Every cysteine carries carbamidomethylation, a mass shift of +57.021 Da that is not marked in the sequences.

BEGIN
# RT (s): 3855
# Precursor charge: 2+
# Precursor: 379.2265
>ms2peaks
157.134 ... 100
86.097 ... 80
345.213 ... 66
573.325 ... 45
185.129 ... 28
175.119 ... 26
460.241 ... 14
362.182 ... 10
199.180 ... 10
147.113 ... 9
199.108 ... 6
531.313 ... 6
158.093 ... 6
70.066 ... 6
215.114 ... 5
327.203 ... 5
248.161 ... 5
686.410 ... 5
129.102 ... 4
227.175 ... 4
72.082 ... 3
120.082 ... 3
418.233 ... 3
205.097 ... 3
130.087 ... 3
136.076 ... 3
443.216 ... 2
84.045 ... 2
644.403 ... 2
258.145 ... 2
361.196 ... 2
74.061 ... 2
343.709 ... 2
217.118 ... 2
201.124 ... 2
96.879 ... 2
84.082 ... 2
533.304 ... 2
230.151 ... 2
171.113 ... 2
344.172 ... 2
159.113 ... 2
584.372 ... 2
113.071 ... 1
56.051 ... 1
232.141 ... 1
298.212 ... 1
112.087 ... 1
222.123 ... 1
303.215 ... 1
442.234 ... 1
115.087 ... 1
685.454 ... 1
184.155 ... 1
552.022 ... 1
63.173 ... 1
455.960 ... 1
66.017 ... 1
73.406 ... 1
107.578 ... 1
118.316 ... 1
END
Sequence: ALLDPTK (prob. 99%)
Chemical formula: C34H60N8O11 | Explained intensity: 79% | Bond coverage: 6 of 6 | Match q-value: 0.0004 | Organism: Saccharomyces cerevisiae | Order not fixed by the main ion series: none
Fragment matches:
y1 147.113
y2 248.161
y3 345.213
y4 460.241
y5 573.325
y6 686.410
y6^2 343.709
b2 185.129
b3 298.212
y1-18 129.102
y1-17 130.087
y2-18 230.151
y3-18 327.203
y4-18 442.234
y4-17 443.216
a2 157.134
internal PT-28 171.113
internal PT 199.108
internal LL-28 199.180
internal LL 227.175
P immonium 70.066
T immonium 74.061
K-17 immonium 84.082
L/I immonium 86.097

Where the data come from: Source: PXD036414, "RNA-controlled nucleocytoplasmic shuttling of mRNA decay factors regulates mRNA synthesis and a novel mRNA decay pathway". The material is from Saccharomyces cerevisiae. Recorded for this sample: treatment: anti-FLAG pull-down (bait Xrn1-FLAG); extract: SDS-PAGE in-gel tryptic digest. Digestion: trypsin. Fragmentation by HCD; spectra measured on Q Exactive.